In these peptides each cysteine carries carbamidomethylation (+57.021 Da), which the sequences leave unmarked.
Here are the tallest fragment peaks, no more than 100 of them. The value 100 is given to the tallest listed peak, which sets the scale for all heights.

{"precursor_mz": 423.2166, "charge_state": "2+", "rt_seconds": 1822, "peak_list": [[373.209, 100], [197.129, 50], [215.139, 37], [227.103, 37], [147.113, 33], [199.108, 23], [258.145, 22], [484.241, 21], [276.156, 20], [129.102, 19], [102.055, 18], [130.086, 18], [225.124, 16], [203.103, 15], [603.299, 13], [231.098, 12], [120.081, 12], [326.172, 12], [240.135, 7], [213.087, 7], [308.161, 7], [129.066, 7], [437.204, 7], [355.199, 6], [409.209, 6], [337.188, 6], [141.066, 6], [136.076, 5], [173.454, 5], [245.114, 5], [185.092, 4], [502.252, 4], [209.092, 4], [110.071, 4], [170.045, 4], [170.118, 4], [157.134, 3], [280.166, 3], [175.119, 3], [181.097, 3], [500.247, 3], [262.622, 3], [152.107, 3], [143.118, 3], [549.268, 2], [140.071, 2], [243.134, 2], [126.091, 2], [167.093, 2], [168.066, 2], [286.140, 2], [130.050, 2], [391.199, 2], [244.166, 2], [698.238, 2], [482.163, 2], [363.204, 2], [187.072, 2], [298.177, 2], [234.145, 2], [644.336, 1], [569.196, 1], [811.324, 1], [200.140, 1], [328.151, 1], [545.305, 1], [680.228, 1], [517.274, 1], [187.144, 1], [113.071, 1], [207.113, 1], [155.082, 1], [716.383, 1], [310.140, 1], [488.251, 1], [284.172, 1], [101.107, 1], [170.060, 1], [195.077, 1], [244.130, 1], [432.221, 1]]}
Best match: ELTEPEK [0.99]
Elemental formula: C36H60N8O15
Precursor error: +1.0 ppm
Backbone bonds with an ion: 6 of 6
Taxon: Fusobacterium nucleatum
Measured neutral mass: 844.419 Da
Labelled peaks: 101.107 (immonium K) | 102.055 (a(1)) | 129.102 (y(1)-18) | 130.086 (y(1)-17) | 147.113 (y(1)) | 199.108 (EP-28 internal) | 203.103 (TE-28 internal) | 209.092 (EP-18 internal) | 213.087 (TE-18 internal) | 215.139 (a(2)) | 225.124 (b(2)-18) | 227.103 (EP internal) | 231.098 (TE internal) | 243.134 (b(2)) | 258.145 (y(2)-18) | 276.156 (y(2)) | 310.140 (TEP-18 internal) | 326.172 (b(3)-18) | 328.151 (TEP internal) | 355.199 (y(3)-18) | 373.209 (y(3)) | 484.241 (y(4)-18) | 502.252 (y(4)) | 603.299 (y(5)) | 716.383 (y(6))

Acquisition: In terms of species, the sample is from Fusobacterium nucleatum subsp. nucleatum ATCC 23726. The sample: strain: ATCC 23726; material: cells; genome: NZ_CP028109.1. Enzyme used for proteolysis: trypsin. Fragmentation: HCD; instrument: Orbitrap Fusion.